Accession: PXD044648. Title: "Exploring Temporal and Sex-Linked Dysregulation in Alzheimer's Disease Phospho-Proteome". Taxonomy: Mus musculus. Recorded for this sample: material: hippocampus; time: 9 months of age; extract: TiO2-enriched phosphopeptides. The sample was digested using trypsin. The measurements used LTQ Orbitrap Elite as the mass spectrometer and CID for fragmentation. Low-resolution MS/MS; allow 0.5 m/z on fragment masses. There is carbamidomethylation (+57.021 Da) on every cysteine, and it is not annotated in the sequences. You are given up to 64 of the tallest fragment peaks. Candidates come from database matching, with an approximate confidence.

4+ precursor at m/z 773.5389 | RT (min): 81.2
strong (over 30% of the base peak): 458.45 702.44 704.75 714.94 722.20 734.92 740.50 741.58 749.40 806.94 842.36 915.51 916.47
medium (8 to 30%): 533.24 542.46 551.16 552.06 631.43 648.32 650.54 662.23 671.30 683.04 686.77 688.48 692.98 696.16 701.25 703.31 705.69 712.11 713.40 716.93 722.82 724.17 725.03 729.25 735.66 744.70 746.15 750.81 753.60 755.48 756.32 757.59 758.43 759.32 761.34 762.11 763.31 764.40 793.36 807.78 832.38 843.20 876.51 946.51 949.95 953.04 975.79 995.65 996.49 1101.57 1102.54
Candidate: ATDS[+79.9663]HS[+79.9663]DS[+79.9663]EEELAAFCPQLDDSTVAR (speculative); alternatively AT[+79.9663]DS[+79.9663]HSDS[+79.9663]EEELAAFCPQLDDSTVAR (speculative); alternatively AT[+79.9663]DSHS[+79.9663]DS[+79.9663]EEELAAFCPQLDDSTVAR (speculative); alternatively AT[+79.9663]DS[+79.9663]HS[+79.9663]DSEEELAAFCPQLDDSTVAR (speculative)
Too few site-determining ions to place the modification firmly.
From protein: Reticulophagy regulator 3 (Retreg3, Q9CQV4)
Protein's organism: Mus musculus
Annotated peaks (best match): 533.24 y5, 648.32 y6, 763.31 y7, 876.51 y8, 1101.57 y10, 704.75 y12 2+, 740.50 y13 2+, 832.38 y15 2+, 714.94 b11 2+, 806.94 b13 2+, 842.36 b14 2+, 722.20 b12-H3PO4 2+, 793.36 b14-H3PO4 2+, 995.65 b17-H3PO4 2+ or b16 2+, 749.40 parent-H3PO4 4+, 764.40 y7 M+1, 1102.54 y10 M+1